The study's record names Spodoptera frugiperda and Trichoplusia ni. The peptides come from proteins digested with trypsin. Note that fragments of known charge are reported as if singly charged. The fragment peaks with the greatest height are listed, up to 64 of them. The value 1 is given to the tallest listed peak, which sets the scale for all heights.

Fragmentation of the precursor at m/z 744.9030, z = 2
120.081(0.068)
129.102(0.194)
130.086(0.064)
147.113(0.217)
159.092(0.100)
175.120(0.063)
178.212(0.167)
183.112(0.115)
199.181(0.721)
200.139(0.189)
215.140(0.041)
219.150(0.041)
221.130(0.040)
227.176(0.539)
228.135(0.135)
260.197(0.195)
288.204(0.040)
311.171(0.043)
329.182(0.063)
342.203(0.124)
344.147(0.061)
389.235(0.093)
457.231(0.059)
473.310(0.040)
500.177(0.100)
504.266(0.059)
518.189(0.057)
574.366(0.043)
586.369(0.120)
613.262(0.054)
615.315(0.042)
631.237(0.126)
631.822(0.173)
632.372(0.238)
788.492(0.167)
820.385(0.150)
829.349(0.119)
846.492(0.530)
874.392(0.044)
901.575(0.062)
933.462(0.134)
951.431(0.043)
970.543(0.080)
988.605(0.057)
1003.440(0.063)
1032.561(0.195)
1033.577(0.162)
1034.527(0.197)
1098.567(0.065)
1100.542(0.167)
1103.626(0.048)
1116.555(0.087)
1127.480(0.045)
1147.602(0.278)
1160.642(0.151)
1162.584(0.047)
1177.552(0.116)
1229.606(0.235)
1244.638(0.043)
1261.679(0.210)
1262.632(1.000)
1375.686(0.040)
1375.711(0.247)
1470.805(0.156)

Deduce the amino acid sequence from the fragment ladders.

For the precursor at m/z 744.9030 in charge state 2+, the neutral mass is 1487.791 Da.

The y-ion series, read from the C-terminus, with a start of 19.018 (water plus a proton):
y1 147.113: +128.095 = K
y2 260.197: +113.084 = L/I
y3 389.235: +129.038 = E
y4 504.266: +115.031 = D
y5 632.372: +128.106 = K
y7 846.492: +214.120 = a gap that may be L/I + T (this step gives no order)
y8 1032.561: +186.069 = W
y9 1147.602: +115.041 = D
y10 1262.632: +115.030 = D
y11 1375.711: +113.079 = L/I
Step from the last y ion to MH+: 113.09 = L/I

From a start of one proton (1.007), the b ions read from the N-terminal end:
b2 227.176: +226.169 = a mass that would fit L/I + L/I
b3 342.203: +115.027 = D
b4 457.231: +115.028 = D
b 1229.606: +772.375 = a gap of unknown composition
How far from the last b ion to MH+ minus water? 241.18 = a gap that may be K + L/I (this step gives no order)

So far the sequence reads LLDDW<gap 214.120>KDELK, with masses in place of the unread parts. Leu and Ile weigh the same, so both are written L.

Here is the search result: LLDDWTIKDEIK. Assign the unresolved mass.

The gap of 214.120 is TI, calculated 214.132.
Peptide mass: 1487.787 Da (calculated).

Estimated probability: 99%
Assignments: 129.10 is y(1)-H2O | 130.09 is y(1)-NH3 | 147.11 is y(1) | 159.09 is imm(W) | 199.18 is a(2) | 215.14 is internal TI | 227.18 is b(2) | 260.20 is y(2) | 342.20 is b(3) | 344.15 is internal LDD | 389.24 is y(3) | 457.23 is b(4) | 504.27 is y(4) | 518.19 is internal DDWT | 615.32 is b(10)++ | 631.82 is y(10)++ | 632.37 is y(5) | 846.49 is y(7) | 1032.56 is y(8) | 1147.60 is y(9) | 1229.61 is b(10) | 1262.63 is y(10) | 1375.71 is y(11)